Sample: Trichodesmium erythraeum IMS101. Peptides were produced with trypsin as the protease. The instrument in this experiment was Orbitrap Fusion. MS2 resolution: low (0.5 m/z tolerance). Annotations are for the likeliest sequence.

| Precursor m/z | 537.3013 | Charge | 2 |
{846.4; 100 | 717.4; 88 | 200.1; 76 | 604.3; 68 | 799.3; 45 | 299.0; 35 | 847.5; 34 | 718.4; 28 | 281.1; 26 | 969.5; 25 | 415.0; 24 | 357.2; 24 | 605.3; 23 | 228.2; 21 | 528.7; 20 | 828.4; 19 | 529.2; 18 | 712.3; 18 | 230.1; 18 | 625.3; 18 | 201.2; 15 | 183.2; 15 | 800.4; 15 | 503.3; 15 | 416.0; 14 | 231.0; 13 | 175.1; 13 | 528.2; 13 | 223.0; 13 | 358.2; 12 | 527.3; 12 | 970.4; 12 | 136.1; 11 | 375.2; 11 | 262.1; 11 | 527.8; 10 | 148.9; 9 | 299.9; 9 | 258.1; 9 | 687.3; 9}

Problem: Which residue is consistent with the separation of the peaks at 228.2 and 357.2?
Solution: Gap 129.0: glutamate (E), residue mass 129.0.

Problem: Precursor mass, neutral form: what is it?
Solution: With 1.00728 as the proton mass, (m/z − 1.00728) × 2 = 1072.588 Da.

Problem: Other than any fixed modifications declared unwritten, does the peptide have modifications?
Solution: None to report.

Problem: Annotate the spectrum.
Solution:
y1: 175.1
a2: 200.1
b2: 228.2
b3: 357.2
y3: 375.2
y4: 503.3
precursor-H2O 2+: 528.2
y5: 604.3
y5 isotope: 605.3
y6: 717.4
y6 isotope: 718.4
y7: 846.4
y7 isotope: 847.5

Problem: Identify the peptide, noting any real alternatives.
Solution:
- NLEITQTVR, firm, 99%

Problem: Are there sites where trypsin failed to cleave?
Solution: No site was missed.